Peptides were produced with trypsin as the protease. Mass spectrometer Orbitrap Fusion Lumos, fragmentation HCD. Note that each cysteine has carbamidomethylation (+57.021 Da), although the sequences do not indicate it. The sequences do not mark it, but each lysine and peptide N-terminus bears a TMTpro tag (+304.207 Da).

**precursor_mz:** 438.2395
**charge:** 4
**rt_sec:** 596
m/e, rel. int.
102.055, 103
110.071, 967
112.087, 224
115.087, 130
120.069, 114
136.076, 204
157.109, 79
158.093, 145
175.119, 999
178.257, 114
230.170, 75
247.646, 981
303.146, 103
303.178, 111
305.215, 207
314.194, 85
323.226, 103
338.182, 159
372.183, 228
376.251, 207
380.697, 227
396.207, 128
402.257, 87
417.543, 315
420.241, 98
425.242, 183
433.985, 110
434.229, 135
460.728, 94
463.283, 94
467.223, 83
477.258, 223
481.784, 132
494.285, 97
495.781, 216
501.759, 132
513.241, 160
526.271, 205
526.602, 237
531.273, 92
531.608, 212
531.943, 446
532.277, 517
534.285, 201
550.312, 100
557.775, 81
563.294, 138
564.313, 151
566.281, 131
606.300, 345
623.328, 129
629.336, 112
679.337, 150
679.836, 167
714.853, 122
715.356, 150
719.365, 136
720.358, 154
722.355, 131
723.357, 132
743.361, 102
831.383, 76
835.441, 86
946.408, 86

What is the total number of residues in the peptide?
Residues: 11.

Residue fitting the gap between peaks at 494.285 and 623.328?
Measured gap 129.043 versus residue mass 129.043: a match to glutamate (E).

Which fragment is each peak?
y1 +R 175.119, y3 +YR 494.285, y3++ 247.646, y4 +E 623.328, y5++ +H 380.697, y7++ +EI 501.759, y8++ +E 566.281, b1 +A 376.251, b2 +S 463.283, b6++ 495.781, b7++ +H 564.313, y1-H2O 157.109, y1-NH3 158.093, y2-NH3 314.194, y3-NH3 477.258, y4-NH3 606.300, y5-NH3 743.361, y5-NH3++ 372.183, y10-NH3++ 679.337, precursor-NH3++++ 433.985, imm(E) 102.055, imm(H) 110.071, imm(R-NH3) 112.087, imm(Y) 136.076, intact tag 305.215, y10-NH3++ 13C 679.836

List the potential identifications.
ASREEIHEYRR (secure)

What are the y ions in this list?
y1, y3, y4, y5, y7 and y8.

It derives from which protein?
Alpha-internexin (Ina, P46660), residues 307 to 317.

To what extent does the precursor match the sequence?
Error in ppm: +2.6 (calculated m/z 438.2383).